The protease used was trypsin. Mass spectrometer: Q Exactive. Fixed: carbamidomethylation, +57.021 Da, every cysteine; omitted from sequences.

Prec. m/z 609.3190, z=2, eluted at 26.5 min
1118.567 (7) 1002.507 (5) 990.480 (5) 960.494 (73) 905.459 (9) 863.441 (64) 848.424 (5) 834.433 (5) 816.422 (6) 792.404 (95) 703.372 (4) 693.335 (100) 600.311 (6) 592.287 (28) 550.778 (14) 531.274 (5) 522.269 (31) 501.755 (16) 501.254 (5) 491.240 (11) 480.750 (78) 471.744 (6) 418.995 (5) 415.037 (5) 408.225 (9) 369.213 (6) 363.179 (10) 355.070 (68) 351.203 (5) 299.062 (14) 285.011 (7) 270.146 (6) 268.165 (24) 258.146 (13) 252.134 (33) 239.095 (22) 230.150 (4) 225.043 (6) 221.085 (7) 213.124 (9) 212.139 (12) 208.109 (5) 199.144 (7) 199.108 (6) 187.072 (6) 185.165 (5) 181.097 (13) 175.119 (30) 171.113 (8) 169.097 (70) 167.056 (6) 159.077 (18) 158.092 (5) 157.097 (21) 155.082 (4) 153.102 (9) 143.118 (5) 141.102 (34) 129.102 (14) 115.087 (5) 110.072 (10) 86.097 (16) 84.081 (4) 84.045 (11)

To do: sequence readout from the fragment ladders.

The 2+ precursor at m/z 609.3190 corresponds to a neutral mass of 1216.623 Da.

y series | from C-terminus | start H2O + H+ (19.018):
y1 175.119: +156.101 = R
y3 363.179: +188.060 = a gap that may be G + M, or S + T (this step gives no order)
y4 491.240: +128.061 = Q
y5 592.287: +101.047 = T
y6 693.335: +101.048 = T
y7 792.404: +99.069 = V
y8 863.441: +71.037 = A
y9 960.494: +97.053 = P
y11 1118.567: +158.073 = a gap that may be A + S, or G + T (this step gives no order)
Step from the final y ion to the whole peptide (MH+): 99.06 = V

Reading from the N-terminal end, the b series starts at a proton (1.007):
b(n) 157.097: +156.090 = a gap that may be R, or G + V (this step gives no order)
b(n) 258.146: +101.049 = T

Joining the ladders at b 157.097 and y 1118.567: 57.03 = G

Sequence with mass gaps: VGTPAVTTQ{188.060}R.

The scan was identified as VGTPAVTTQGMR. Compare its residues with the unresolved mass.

Gap 188.060 -> GM (188.062)
Calculated mass 1216.623 Da; observed 1216.623 Da.

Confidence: very high, 99%
Peak annotations:
175.12: y1
363.18: y3
491.24: y4
592.29: y5
693.34: y6
792.40: y7
863.44: y8
960.49: y9
480.75: y9(2+)
531.27: y10(2+)
1118.57: y11
157.10: b2
258.15: b3
158.09: y1-NH3
471.74: y9-H2O(2+)
522.27: y10-H2O(2+)
550.78: y11-H2O(2+)
408.23: b5-H2O
129.10: a2
230.15: a3
600.31: prec-H2O(2+)
141.10: int(PA-CO)
143.12: int(AV-CO)
159.08: int(GT)
169.10: int(PA)
171.11: int(AV)
181.10: int(TP-H2O)
199.11: int(TP)
252.13: int(TPA-H2O)
268.17: int(PAV)
270.15: int(TPA)
369.21: int(TPAV)
84.05: imm. Q-NH3